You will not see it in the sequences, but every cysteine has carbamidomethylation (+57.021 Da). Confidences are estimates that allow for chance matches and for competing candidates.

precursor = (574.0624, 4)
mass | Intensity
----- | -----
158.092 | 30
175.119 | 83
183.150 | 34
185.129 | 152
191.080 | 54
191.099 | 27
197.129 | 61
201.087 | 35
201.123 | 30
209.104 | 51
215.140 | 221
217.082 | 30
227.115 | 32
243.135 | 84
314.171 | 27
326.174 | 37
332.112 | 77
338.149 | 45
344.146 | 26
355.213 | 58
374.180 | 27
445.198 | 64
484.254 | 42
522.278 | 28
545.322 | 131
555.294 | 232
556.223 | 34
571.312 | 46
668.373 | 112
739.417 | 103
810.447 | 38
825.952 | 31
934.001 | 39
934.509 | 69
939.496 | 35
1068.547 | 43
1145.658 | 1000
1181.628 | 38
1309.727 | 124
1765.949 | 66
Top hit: AIELTDDLIKLEEAALAEHAK
Confidence: 0.99
Molecular formula: C101H169N25O35
Calculated monoisotopic mass: 2292.2213 Da
Precursor mass error: -0.3 ppm
Intensity explained: 43%
Cleavages seen: 15 of 20
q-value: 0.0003
Source protein: ESAT-6-like protein (SRIMR7_06830, A0ABY3YV82)
Position in protein: 2-22
Protein's organism: Streptomyces rimosus
Annotated peaks: y5+ = 555.294 | b2+ = 185.129 | y12+ = 1309.727 | y6+ = 668.373 | y7+ = 739.417 | internal TDD = 332.112 | y17++ iso1 = 934.509 | y16+ = 1765.949 | internal LTDD = 445.198 | y3+ = 355.213 | internal AEH = 338.149 | y10+ = 1068.547 | y4+ = 484.254 | y17++ = 934.001 | y11+ = 1181.628 | y8+ = 810.447 | y6-NH3++ = 326.174 | y9+ = 939.496 | y15++ = 825.952 | y2-NH3+ = 201.123 | b3+ = 314.171 | internal DDL = 344.146

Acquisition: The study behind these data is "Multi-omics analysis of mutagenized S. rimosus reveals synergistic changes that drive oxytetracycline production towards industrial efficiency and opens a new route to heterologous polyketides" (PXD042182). The specimen is from Streptomyces rimosus subsp. rimosus. Sample details: material: cells. Proteins were subjected to digestion with trypsin. MS/MS acquired on Q Exactive HF. Processing: isotope clusters collapsed and converted to charge 1; other peaks left as measured.